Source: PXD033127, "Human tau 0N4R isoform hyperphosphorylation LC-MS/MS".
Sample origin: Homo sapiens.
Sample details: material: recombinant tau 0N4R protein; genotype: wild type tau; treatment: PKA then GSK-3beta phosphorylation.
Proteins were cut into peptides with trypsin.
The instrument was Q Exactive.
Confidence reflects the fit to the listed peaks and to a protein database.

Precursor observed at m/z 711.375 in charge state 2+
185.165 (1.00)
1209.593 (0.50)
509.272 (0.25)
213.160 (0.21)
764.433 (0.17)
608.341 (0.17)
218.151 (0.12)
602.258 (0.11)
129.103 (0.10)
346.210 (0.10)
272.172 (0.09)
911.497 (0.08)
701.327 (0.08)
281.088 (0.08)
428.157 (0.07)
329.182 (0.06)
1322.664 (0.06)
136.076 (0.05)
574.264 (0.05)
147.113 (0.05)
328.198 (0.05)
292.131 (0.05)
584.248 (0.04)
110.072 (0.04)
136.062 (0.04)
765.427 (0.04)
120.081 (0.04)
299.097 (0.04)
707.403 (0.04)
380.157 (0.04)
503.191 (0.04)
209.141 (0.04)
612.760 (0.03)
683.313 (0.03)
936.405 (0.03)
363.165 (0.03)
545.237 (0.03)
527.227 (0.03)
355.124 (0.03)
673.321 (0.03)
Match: VIGN[Ammonia-loss]GSFGVVYQAK, more likely than not
Fragment annotation:
185.165 (1.00) a2
1209.593 (0.50) y12
509.272 (0.25) y4
213.160 (0.21) b2
764.433 (0.17) y7
608.341 (0.17) y5
218.151 (0.12) y2
602.258 (0.11) ?
129.103 (0.10) y1-H2O
346.210 (0.10) y3
272.172 (0.09) ?
911.497 (0.08) y8
701.327 (0.08) ?
281.088 (0.08) ?
428.157 (0.07) ?
329.182 (0.06) y3-NH3
1322.664 (0.06) ?
136.076 (0.05) immonium Y
574.264 (0.05) ?
147.113 (0.05) y1
328.198 (0.05) y3-H2O
292.131 (0.05) int YQ
584.248 (0.04) ?
110.072 (0.04) ?
136.062 (0.04) ?
765.427 (0.04) ?
120.081 (0.04) immonium F
299.097 (0.04) int GN[Ammonia-loss]GS
707.403 (0.04) ?
380.157 (0.04) ?
503.191 (0.04) ?
209.141 (0.04) ?
612.760 (0.03) ?
683.313 (0.03) ?
936.405 (0.03) ?
363.165 (0.03) int YQA
545.237 (0.03) ?
527.227 (0.03) ?
355.124 (0.03) ?
673.321 (0.03) ?